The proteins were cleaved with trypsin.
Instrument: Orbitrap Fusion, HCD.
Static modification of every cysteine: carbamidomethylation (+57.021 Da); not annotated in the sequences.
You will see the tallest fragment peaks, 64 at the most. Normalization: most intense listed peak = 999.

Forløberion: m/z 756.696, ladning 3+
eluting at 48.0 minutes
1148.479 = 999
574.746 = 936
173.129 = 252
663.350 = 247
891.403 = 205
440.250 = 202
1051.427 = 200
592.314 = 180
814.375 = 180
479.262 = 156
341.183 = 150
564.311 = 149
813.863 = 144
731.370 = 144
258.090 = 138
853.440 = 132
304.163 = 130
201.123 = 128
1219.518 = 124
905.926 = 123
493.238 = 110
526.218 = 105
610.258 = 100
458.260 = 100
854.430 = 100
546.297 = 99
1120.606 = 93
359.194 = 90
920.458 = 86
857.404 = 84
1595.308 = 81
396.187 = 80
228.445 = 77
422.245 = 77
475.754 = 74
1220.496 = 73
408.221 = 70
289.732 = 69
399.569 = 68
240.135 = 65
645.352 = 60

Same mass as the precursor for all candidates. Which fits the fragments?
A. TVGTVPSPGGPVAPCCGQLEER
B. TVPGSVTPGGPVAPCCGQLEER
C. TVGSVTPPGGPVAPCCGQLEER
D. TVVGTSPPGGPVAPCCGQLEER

Selected: A, TVGTVPSPGGPVAPCCGQLEER.

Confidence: 99%
Peak assignments: y9 1148.479 | y9^2+ 574.746 | a2 173.129 | y7 891.403 | b5-H2O 440.250 | y8 1051.427 | internal-PGGPVA 479.262 | b4-H2O 341.183 | y15^2+ 813.863 | y6 731.370 | internal-PC 258.090 | b10 853.440 | y2 304.163 | b2 201.123 | y10 1219.518 | y17^2+ 905.926 | internal-PSPGGP 493.238 | y8^2+ 526.218 | y10^2+ 610.258 | b5 458.260 | y4 546.297 | b13 1120.606 | b4 359.194 | y16^2+ 857.404 | internal-PSPGG 396.187 | internal-PGGPV 408.221 | b3-H2O 240.135